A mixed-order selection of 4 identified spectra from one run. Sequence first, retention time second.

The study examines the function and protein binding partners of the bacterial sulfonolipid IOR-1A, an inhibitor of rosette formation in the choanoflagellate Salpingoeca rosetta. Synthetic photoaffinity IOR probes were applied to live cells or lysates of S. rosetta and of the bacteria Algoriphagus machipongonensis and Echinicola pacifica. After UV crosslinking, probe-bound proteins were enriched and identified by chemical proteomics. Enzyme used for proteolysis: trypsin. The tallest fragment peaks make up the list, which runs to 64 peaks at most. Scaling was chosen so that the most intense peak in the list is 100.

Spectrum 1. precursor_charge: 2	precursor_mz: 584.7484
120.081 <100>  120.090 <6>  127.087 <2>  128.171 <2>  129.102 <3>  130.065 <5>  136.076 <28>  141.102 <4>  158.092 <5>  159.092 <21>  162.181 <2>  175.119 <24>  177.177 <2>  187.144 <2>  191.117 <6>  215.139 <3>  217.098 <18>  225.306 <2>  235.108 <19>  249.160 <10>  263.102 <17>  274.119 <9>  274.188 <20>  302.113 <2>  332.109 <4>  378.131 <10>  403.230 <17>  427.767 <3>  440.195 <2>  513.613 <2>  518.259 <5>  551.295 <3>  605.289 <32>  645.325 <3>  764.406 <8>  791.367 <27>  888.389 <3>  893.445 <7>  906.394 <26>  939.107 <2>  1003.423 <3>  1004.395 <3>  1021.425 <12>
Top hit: FDDWSDEVR
Match probability: 99%
Assignments:
175.119: y(1)
274.188: y(2)
403.230: y(3)
518.259: y(4)
605.289: y(5)
791.367: y(6)
906.394: y(7)
1021.425: y(8)
263.102: b(2)
378.131: b(3)
158.092: y(1)-NH3
888.389: y(7)-H2O
1003.423: y(8)-H2O
1004.395: y(8)-NH3
235.108: a(2)
274.119: int. WS
302.113: int. DW
332.109: int. SDE
120.081: imm. F
159.092: imm. W
Recorded at 53.1 min

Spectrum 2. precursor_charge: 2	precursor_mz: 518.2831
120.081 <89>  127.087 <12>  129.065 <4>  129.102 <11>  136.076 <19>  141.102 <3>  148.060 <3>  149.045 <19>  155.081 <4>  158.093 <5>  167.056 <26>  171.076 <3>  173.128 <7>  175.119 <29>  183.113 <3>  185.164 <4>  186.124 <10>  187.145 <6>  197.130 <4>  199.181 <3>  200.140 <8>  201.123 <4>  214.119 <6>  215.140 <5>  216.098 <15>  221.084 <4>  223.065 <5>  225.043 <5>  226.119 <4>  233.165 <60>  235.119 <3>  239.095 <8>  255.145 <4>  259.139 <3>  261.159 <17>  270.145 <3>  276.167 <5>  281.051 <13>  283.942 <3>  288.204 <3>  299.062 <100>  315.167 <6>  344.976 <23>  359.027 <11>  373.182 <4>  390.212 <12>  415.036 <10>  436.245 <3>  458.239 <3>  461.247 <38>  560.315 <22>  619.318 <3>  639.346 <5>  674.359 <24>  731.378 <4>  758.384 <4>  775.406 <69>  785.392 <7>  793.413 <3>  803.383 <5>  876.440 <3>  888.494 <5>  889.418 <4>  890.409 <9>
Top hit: FLTNVANTR
Match probability: 99%
Assignments:
175.119: y(1)
276.167: y(2)
390.212: y(3)
461.247: y(4)
560.315: y(5)
674.359: y(6)
775.406: y(7)
888.494: y(8)
261.159: b(2)
158.093: y(1)-NH3
259.139: y(2)-NH3
373.182: y(3)-NH3
758.384: y(7)-NH3
458.239: b(4)-H2O
233.165: a(2)
186.124: int. NV-CO
187.145: int. LT-CO
197.130: int. LT-H2O
214.119: int. NV
215.140: int. LT
216.098: int. TN
315.167: int. TNV
120.081: imm. F
Recorded at 41.5 min

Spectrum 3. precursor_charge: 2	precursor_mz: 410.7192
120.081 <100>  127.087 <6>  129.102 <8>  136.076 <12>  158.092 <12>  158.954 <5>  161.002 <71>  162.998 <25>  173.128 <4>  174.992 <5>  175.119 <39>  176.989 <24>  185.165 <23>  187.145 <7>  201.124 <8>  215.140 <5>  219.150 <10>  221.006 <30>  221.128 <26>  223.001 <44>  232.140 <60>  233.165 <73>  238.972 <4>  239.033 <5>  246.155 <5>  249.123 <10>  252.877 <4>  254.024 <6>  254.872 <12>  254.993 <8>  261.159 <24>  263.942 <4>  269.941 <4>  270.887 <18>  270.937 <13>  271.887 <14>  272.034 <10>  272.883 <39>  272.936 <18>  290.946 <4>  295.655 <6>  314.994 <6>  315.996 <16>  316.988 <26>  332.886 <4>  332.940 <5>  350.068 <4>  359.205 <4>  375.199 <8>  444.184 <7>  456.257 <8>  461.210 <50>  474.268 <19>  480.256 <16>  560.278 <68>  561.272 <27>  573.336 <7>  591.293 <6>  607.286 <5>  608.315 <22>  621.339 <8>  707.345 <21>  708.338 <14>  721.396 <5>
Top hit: IFVGGDGR
Match probability: 99%
Assignments:
175.119: y(1)
232.140: y(2)
461.210: y(5)
560.278: y(6)
707.345: y(7)
261.159: b(2)
474.268: b(5)
158.092: y(1)-NH3
444.184: y(5)-NH3
456.257: b(5)-H2O
233.165: a(2)
120.081: imm. F
Recorded at 32.9 min

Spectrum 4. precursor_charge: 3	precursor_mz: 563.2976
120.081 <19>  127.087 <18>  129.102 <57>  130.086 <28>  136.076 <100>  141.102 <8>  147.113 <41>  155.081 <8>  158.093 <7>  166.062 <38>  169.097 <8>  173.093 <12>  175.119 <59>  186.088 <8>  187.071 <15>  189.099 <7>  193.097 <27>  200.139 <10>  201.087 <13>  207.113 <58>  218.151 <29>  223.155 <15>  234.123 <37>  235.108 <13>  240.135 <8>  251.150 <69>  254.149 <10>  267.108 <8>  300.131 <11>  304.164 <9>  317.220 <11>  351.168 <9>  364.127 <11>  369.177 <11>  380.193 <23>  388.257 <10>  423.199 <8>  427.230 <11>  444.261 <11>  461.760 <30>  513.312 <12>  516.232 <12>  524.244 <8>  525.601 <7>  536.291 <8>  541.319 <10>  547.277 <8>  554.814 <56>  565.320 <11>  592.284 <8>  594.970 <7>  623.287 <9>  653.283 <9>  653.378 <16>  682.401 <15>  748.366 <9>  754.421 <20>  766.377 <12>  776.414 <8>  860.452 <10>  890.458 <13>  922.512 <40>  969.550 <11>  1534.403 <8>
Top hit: IHEGVTEPATHNALAK
Match probability: 99%
Assignments:
147.113: y(1)
218.151: y(2)
653.378: y(6)
754.421: y(7)
922.512: y(9)
461.760: y(9)^2
525.601: y(15)^3
251.150: b(2)
380.193: b(3)
536.291: b(5)
766.377: b(7)
129.102: y(1)-H2O
130.086: y(1)-NH3
200.139: y(2)-H2O
748.366: b(7)-H2O
223.155: a(2)
423.199: int. HEGV
592.284: int. PATHNA
Recorded at 25.8 min